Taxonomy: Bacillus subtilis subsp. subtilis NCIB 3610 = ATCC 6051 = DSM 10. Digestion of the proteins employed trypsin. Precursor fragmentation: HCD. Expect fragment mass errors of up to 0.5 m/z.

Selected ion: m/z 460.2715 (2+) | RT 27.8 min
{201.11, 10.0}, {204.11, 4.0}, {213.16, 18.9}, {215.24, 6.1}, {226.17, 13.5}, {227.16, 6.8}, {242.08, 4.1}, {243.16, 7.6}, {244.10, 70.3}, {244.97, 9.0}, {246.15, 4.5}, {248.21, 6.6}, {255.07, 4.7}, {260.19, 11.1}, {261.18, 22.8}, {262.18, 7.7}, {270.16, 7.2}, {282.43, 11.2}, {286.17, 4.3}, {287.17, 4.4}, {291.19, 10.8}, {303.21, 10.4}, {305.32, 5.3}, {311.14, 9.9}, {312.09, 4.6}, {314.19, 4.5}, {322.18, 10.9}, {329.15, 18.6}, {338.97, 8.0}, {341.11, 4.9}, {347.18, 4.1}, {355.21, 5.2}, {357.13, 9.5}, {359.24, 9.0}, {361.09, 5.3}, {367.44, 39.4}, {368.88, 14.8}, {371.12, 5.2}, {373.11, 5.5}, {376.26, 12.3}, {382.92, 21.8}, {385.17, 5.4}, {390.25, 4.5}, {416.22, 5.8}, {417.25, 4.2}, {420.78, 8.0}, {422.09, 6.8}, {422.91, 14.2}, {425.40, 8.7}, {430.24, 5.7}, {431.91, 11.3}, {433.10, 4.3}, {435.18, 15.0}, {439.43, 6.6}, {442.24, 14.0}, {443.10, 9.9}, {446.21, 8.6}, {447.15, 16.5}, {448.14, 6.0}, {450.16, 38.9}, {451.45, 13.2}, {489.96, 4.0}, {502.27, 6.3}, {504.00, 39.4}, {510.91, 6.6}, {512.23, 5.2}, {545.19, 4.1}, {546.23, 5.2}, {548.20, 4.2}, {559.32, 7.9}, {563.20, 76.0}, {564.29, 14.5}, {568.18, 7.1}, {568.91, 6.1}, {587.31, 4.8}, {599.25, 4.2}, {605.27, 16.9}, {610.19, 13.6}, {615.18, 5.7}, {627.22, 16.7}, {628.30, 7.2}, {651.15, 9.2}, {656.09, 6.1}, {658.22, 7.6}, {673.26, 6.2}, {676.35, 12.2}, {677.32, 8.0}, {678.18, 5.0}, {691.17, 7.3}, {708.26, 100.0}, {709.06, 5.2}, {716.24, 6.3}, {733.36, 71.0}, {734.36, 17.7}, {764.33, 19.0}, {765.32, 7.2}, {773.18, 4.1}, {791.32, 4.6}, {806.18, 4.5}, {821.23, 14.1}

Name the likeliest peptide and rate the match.
GEGLLFRK, probability 0.99

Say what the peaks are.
[(303.21, "y2+"), (450.16, "y3+"), (563.20, "y4+"), (676.35, "y5+"), (733.36, "y6+"), (367.44, "y6++"), (431.91, "y7++"), (244.10, "b3+"), (357.13, "b4+"), (599.25, "b6-H2O+"), (338.97, "b4-H2O+ or y5++"), (451.45, "p-H2O++"), (564.29, "y4+ iso1"), (734.36, "y6+ iso1")]

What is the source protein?
4-hydroxy-3-methylbut-2-en-1-yl diphosphate synthase (flavodoxin) (ispG, P54482), residues 325 to 332.

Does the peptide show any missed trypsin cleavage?
missed=1; after R7.

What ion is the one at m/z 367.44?
The ion y6++ gives the peak at m/z 367.44; it corresponds to the last 6 residues (GLLFRK), charge 2+.

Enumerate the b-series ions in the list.
b3 and b4.